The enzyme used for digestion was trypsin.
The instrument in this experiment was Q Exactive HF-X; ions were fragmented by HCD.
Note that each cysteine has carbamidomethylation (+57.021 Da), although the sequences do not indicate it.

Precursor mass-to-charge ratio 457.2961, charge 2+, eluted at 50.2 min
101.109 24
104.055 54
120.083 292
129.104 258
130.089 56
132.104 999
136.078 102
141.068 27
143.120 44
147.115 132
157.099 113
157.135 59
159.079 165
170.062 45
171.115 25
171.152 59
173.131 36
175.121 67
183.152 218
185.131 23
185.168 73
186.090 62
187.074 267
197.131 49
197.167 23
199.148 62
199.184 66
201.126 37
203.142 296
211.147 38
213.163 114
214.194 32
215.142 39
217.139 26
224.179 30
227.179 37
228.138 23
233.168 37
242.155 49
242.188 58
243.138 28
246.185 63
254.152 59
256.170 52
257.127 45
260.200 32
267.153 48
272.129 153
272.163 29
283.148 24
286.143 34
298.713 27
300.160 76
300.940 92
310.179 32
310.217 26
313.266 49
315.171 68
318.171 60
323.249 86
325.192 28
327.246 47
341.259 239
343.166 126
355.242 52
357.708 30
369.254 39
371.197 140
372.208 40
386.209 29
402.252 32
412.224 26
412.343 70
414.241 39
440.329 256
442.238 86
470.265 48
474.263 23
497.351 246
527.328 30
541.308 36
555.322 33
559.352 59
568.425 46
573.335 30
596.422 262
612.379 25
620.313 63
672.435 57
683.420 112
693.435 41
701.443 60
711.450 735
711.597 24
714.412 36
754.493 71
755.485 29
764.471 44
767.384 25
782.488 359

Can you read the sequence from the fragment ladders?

A precursor at m/z 457.2961 with charge 2+ means a neutral mass of 912.578 Da.

Reading from the C-terminal end, the y series starts at water plus a proton (19.018):
y1 132.104: +113.086 = L/I
y2 203.142: +71.038 = A
y3 318.171: +115.029 = D
y(n) 474.263: +156.092 = a gap that may be R, or G + V (this step gives no order)
y(n) 573.335: +99.072 = V
End of the y ladder to MH+: 340.25 = a gap, not read here

Beginning at a proton (1.007), read the b ions from the N-terminus:
b2 242.188: +241.181 = a gap that may be K + L/I (this step gives no order)
b3 341.259: +99.071 = V
b4 440.329: +99.070 = V
b5 497.351: +57.022 = G
b6 596.422: +99.071 = V
b7 711.450: +115.028 = D
b8 782.488: +71.038 = A
(MH+ - H2O) less the final b ion: 113.09 = L/I

From these steps alone: <241.181>VVGVDAL. L = Leu or Ile.

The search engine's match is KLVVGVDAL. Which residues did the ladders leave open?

KL weighs 241.179, for the gap of 241.181.
The whole peptide comes to 912.564 Da, against 912.578 measured.

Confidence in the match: almost certain
Peak assignments:
- a1, 101.11
- VG-CO internal, 129.10
- y1, 132.10
- VG internal, 157.10
- DA-CO internal, 159.08
- VV-CO internal, 171.15
- y2-H2O, 185.13
- LV-CO internal, 185.17
- DA internal, 187.07
- VV internal, 199.15
- y2, 203.14
- LV internal, 213.16
- a2, 214.19
- b2-H2O, 224.18
- b2, 242.19
- VVG internal, 256.17
- GVD internal, 272.13
- VDA internal, 286.14
- b6++, 298.71
- y3-H2O, 300.16
- a3, 313.27
- y3, 318.17
- b3-H2O, 323.25
- b3, 341.26
- GVDA internal, 343.17
- VVGV internal, 355.24
- LVVG internal, 369.25
- VGVD internal, 371.20
- b4, 440.33
- y5, 474.26
- b5, 497.35
- y6-H2O, 555.32
- a6, 568.43
- y6, 573.34
- b6, 596.42
- b7-H2O, 693.44
- b7, 711.45
- a8, 754.49
- b8-H2O, 764.47
- b8, 782.49